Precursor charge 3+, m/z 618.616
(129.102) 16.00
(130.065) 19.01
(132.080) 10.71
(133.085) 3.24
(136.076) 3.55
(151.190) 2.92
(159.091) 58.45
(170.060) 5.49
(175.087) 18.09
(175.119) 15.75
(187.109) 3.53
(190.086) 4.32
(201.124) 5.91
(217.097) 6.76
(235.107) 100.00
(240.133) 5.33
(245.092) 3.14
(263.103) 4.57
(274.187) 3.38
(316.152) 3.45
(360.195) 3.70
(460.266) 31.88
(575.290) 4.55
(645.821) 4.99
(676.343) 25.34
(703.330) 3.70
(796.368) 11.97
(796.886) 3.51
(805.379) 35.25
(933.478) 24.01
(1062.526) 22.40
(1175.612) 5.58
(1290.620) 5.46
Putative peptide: DFWDN[Deamidated]LEKETDWVR
Reliability: 0.98
Modifications: deamidation on N5 | Formula: C84H116N20O28 | Matched intensity: 76% | Cleavages seen: 12 of 13 | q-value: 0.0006 | Neutral mass: 1852.826 Da
Assigned peaks: 175.12 y1 +R, 274.19 y2 +V, 460.27 y3 +W, 575.29 y4 +D, 676.34 y5 +T, 805.38 y6 +E, 933.48 y7 +K, 1062.53 y8 +E, 1175.61 y9 +L, 1290.62 y10 +N[Deamidated], 645.82 y10(2+), 703.33 y11(2+) +D, 796.37 y12(2+) +W, 263.10 b2 +DF, 245.09 b2-18, 235.11 a2, 159.09 Imm-W

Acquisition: Proteolysis: trypsin. Run on Q Exactive Plus.